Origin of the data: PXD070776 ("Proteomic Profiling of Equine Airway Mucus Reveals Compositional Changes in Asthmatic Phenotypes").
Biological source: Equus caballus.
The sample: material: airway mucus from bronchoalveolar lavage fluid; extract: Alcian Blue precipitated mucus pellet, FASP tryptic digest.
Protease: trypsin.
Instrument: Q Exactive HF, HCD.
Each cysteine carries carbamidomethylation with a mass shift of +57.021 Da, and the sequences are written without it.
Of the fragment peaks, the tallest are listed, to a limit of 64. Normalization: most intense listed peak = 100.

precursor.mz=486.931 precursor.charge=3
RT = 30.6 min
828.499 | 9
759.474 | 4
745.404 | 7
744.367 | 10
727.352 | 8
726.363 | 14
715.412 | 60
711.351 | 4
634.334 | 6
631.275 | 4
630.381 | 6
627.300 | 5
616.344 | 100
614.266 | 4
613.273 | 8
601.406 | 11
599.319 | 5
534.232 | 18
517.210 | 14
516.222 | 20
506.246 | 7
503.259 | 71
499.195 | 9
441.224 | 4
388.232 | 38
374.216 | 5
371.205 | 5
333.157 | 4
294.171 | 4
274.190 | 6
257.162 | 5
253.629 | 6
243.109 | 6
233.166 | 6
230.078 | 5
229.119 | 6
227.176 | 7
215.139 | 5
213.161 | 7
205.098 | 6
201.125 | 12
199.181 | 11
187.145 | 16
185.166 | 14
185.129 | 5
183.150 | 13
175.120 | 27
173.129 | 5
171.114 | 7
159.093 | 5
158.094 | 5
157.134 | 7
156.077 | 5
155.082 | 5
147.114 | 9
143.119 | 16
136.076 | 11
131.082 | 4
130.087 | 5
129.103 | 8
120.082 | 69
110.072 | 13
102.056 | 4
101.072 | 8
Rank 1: FGQGSGPIVLDNVR
Match confidence: high
Modifications: none | Formula: C64H103N19O20 | Calculated mass: 1457.7627 Da | Matched intensity: 69% | Bond coverage: 10 of 13 | Precursor neutral mass: 1457.771 Da | Order taken from the database: F1-G2, G4-G6
Peak assignments:
828.499 | 9 (y7)
759.474 | 4 (?)
745.404 | 7 (?)
744.367 | 10 (b8)
727.352 | 8 (?)
726.363 | 14 (b8-H2O)
715.412 | 60 (y6)
711.351 | 4 (?)
634.334 | 6 (?)
631.275 | 4 (?)
630.381 | 6 (?)
627.300 | 5 (?)
616.344 | 100 (y5)
614.266 | 4 (b7-NH3)
613.273 | 8 (b7-H2O)
601.406 | 11 (?)
599.319 | 5 (y5-NH3)
534.232 | 18 (b6)
517.210 | 14 (b6-NH3)
516.222 | 20 (b6-H2O)
506.246 | 7 (?)
503.259 | 71 (y4)
499.195 | 9 (?)
441.224 | 4 (?)
388.232 | 38 (y3)
374.216 | 5 (?)
371.205 | 5 (y3-NH3)
333.157 | 4 (b3)
294.171 | 4 (?)
274.190 | 6 (y2)
257.162 | 5 (y2-NH3)
253.629 | 6 (?)
243.109 | 6 (internal GQG)
233.166 | 6 (?)
230.078 | 5 (internal DN)
229.119 | 6 (internal LD)
227.176 | 7 (?)
215.139 | 5 (?)
213.161 | 7 (internal IV)
205.098 | 6 (b2)
201.125 | 12 (internal LD-CO)
199.181 | 11 (?)
187.145 | 16 (?)
185.166 | 14 (internal IV-CO)
185.129 | 5 (?)
183.150 | 13 (?)
175.120 | 27 (y1)
173.129 | 5 (?)
171.114 | 7 (?)
159.093 | 5 (?)
158.094 | 5 (y1-NH3)
157.134 | 7 (?)
156.077 | 5 (?)
155.082 | 5 (internal GP)
147.114 | 9 (?)
143.119 | 16 (?)
136.076 | 11 (?)
131.082 | 4 (?)
130.087 | 5 (?)
129.103 | 8 (?)
120.082 | 69 (F immonium)
110.072 | 13 (?)
102.056 | 4 (?)
101.072 | 8 (Q immonium)